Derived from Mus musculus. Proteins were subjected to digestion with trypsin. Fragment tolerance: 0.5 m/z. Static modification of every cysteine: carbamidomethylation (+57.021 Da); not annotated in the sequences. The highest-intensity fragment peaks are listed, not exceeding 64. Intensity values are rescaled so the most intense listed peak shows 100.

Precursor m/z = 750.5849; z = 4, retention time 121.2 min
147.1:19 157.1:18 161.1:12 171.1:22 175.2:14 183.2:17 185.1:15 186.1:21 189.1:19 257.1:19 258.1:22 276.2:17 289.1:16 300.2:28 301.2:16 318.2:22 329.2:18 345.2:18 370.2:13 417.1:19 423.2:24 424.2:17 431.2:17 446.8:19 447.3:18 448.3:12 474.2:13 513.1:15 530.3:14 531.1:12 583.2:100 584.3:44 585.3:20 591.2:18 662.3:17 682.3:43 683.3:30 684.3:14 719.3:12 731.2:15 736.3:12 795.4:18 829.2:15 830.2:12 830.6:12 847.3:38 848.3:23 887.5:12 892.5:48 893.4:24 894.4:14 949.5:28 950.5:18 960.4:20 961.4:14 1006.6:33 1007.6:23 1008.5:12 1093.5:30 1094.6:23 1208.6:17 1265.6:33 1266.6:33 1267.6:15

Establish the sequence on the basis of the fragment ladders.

The precursor sits at m/z 750.5849 with charge 4+, so the neutral mass is 2998.310 Da.

y ions, from the C-terminus, starting at water plus a proton (19.018):
y1 147.1: +128.1 = K/Q
y2 276.2: +129.1 = E
y3 423.2: +147.0 = F
y4 583.2: +160.0 = C(+57.02)
y5 682.3: +99.1 = V
y6 795.4: +113.1 = L/I
y7 892.5: +97.1 = P
y8 949.5: +57.0 = G
y9 1006.6: +57.1 = G
y10 1093.5: +86.9 = S
y11 1208.6: +115.1 = D
y12 1265.6: +57.0 = G
Step from the final y ion to the whole peptide (MH+): 1733.7 = a gap of unknown composition

b series read N-terminus first; origin at a proton (1.007):
b2 189.1: +188.1 = maybe G + M, or S + T; order not shown
b3 318.2: +129.1 = E
b4 431.2: +113.0 = L/I
b5 591.2: +160.0 = C(+57.02)
b6 662.3: +71.1 = A
b7 719.3: +57.0 = G
b8 847.3: +128.0 = K/Q
b9 960.4: +113.1 = L/I

Given the precursor mass, the b ion at 960.4 and the y ion at 1265.6 break bonds that are 774.3 apart: a gap of unknown composition

The steps fix <188.1>ELCAG(K/Q)L<774.3>GDSGGPLVCFE(K/Q), where a mass stands for residues that they leave open. I and L are not distinguished.

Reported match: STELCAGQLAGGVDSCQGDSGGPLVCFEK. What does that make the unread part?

The gap of 188.1 is ST, calculated 188.080.
The gap of 774.3 is AGGVDSC[Carbamidomethyl]Q, calculated 774.297.
Calculated mass 2998.311 Da; observed 2998.310 Da.

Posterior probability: 99%
Marked peaks: y(1) at 147.1, a(2) at 161.1, b(2)-H2O at 171.1, b(2) at 189.1, y(2)-H2O at 258.1, y(2) at 276.2, b(3)-H2O at 300.2, b(3) at 318.2, y(3) at 423.2, b(4) at 431.2, y(7)²⁺ at 446.8, y(4) at 583.2, y(4) M+1 at 584.3, b(5) at 591.2, b(6) at 662.3, y(5) at 682.3, b(7) at 719.3, y(6) at 795.4, b(8) at 847.3, b(8) M+1 at 848.3, b(18)-H2O²⁺ at 887.5, y(7) at 892.5, y(7) M+1 at 893.4, y(8) at 949.5, y(8) M+1 at 950.5, b(9) at 960.4, b(9) M+1 at 961.4, y(9) at 1006.6, y(9) M+1 at 1007.6, y(10) at 1093.5, y(10) M+1 at 1094.6, y(11) at 1208.6, y(12) at 1265.6, y(12) M+1 at 1266.6